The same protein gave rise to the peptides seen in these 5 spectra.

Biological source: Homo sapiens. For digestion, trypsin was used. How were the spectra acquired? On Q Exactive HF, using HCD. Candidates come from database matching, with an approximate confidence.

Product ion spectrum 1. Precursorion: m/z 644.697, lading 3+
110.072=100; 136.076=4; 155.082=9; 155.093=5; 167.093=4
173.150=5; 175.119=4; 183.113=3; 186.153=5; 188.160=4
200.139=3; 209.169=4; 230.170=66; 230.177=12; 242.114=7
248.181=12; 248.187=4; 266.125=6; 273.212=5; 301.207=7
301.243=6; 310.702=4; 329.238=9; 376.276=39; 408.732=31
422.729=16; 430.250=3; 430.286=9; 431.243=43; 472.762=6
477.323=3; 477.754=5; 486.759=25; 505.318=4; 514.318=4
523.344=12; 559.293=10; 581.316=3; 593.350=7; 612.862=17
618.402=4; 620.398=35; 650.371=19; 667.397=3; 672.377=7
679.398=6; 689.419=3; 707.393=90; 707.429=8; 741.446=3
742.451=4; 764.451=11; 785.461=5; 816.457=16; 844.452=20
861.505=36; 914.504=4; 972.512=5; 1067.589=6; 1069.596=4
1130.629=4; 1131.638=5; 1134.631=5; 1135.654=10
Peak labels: 376.276 (y1), 523.344 (y2), 620.398 (y3), 310.702 (y3^2), 707.429 (y4), 764.451 (y5), 861.505 (y6), 329.238 (b1), 430.286 (b2), 593.350 (b3), 650.371 (b4), 707.393 (b5), 844.452 (b6), 422.729 (b6^2), 972.512 (b7), 486.759 (b7^2), 689.419 (y4-18), 477.754 (b7-18^2), 301.243 (a1), 679.398 (a5), 816.457 (a6), 155.082 (internal PG), 242.114 (internal PGS), 266.125 (internal HQ), 110.072 (immonium H), 136.076 (immonium Y), 230.170 (intact tag)
Leading candidate: [TMT6plex]-VTYGGHQVPGSPFK[TMT6plex]
Posterior probability: 0.99

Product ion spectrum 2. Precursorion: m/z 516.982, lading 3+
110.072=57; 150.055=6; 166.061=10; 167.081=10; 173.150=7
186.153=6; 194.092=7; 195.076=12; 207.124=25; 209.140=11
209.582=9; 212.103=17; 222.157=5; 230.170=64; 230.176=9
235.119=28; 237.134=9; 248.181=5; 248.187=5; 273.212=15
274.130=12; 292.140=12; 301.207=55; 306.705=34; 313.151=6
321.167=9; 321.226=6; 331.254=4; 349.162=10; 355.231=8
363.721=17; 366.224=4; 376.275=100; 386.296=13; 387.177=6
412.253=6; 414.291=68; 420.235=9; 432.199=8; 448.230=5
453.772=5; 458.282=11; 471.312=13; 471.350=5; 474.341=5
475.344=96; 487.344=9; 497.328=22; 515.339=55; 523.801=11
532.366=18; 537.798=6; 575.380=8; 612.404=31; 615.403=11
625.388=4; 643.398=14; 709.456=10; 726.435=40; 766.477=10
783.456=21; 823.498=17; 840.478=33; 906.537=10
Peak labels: 376.275 (y1), 475.344 (y2), 612.404 (y3), 306.705 (y3^2), 709.456 (y4), 355.231 (y4^2), 766.477 (y5), 823.498 (y6), 412.253 (y6^2), 906.537 (y7), 453.772 (y7^2), 301.207 (b1), 414.291 (b2), 515.339 (b3), 643.398 (b4), 726.435 (b5), 783.456 (b6), 840.478 (b7), 537.798 (b9^2), 497.328 (b3-18), 625.388 (b4-18), 273.212 (a1), 386.296 (a2), 487.344 (a3), 615.403 (a4), 194.092 (internal QT[Dehydrated]-18), 207.124 (internal PH-28), 209.140 (internal HV-28), 212.103 (internal QT[Dehydrated]), 235.119 (internal PH), 237.134 (internal HV), 292.140 (internal GPH), 313.151 (internal TQT[Dehydrated]), 349.162 (internal GGPH), 110.072 (immonium H), 230.170 (intact tag)
Leading candidate: [TMT6plex]-ALTQT[Dehydrated]GGPHVK[TMT6plex]
Posterior probability: 0.90

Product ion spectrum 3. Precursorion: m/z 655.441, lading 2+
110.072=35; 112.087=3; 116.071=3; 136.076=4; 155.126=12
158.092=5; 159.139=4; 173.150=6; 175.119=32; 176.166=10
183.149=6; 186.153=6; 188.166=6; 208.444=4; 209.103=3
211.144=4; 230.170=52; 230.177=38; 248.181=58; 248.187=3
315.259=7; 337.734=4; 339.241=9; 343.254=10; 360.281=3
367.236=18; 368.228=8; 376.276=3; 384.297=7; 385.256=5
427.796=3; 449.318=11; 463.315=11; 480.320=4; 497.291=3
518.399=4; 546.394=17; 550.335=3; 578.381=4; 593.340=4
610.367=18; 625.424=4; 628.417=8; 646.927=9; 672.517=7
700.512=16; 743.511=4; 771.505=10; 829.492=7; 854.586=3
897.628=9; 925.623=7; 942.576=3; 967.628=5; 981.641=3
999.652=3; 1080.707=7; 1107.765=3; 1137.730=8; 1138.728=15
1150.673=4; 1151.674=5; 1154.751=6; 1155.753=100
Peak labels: 175.119 (y1), 385.256 (y3), 610.367 (y6), 967.628 (y7), 343.254 (b1), 700.512 (b2), 854.586 (b4), 427.796 (b4^2), 925.623 (b5), 463.315 (b5^2), 158.092 (y1-17), 368.228 (y3-17), 593.340 (y6-17), 315.259 (a1), 672.517 (a2), 897.628 (a5), 646.927 (prec-17^2), 112.087 (immonium R-17), 230.170 (intact tag)
Leading candidate: [TMT6plex]-LK[TMT6plex]PGAPLR
Posterior probability: 0.95

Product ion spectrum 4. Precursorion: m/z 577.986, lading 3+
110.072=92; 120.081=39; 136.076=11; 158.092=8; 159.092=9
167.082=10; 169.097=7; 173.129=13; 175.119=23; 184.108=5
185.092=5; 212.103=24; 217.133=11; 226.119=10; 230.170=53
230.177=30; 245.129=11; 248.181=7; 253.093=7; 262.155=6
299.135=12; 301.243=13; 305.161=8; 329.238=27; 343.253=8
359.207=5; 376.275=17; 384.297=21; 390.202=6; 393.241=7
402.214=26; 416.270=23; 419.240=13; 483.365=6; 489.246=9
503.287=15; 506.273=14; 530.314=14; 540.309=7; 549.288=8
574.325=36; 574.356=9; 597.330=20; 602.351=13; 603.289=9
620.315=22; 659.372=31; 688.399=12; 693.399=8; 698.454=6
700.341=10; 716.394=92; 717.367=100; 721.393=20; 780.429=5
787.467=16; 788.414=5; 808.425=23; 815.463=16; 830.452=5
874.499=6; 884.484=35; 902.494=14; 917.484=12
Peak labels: 175.119 (y1), 419.240 (y3), 506.273 (y4), 620.315 (y5), 717.367 (y6), 830.452 (y7), 917.484 (y8), 329.238 (b1), 416.270 (b2), 602.351 (b3), 659.372 (b4), 716.394 (b5), 815.463 (b6), 902.494 (b7), 158.092 (y1-17), 305.161 (y2-17), 402.214 (y3-17), 489.246 (y4-17), 245.129 (y4-17^2), 603.289 (y5-17), 700.341 (y6-17), 884.484 (b7-18), 301.243 (a1), 574.356 (a3), 688.399 (a5), 787.467 (a6), 874.499 (a7), 167.082 (internal SP-18), 184.108 (internal PN-28), 185.092 (internal SP), 212.103 (internal PN), 299.135 (internal PNS), 120.081 (immonium F), 159.092 (immonium W), 230.170 (intact tag)
Leading candidate: [TMT6plex]-VSWGGVSIPNSPFR
Posterior probability: 0.99

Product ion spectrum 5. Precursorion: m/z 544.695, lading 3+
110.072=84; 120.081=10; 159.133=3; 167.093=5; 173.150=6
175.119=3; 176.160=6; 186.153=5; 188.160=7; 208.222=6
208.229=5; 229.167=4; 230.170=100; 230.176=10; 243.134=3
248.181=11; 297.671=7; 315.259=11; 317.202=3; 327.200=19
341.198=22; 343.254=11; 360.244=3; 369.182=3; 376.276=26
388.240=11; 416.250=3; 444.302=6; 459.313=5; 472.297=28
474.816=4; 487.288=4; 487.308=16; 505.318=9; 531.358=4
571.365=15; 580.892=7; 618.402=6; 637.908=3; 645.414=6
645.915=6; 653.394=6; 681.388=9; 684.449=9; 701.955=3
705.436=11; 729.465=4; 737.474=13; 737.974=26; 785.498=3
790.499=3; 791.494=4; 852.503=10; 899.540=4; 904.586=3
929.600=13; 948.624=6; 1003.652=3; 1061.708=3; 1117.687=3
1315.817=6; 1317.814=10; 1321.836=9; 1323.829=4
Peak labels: 376.276 (y1), 948.624 (y4), 474.816 (y4^2), 1061.708 (y5), 531.358 (y5^2), 580.892 (y6^2), 645.414 (y7^2), 343.254 (b1), 472.297 (b2), 571.365 (b3), 684.449 (b4), 899.540 (b6), 315.259 (a1), 444.302 (a2), 230.170 (intact tag), 645.915 (y7^2 M+1)
Leading candidate: [TMT6plex]-LEVLSQK[TMT6plex]K[TMT6plex]
Posterior probability: 0.99

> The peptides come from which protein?
Filamin-A (FLNA, P21333).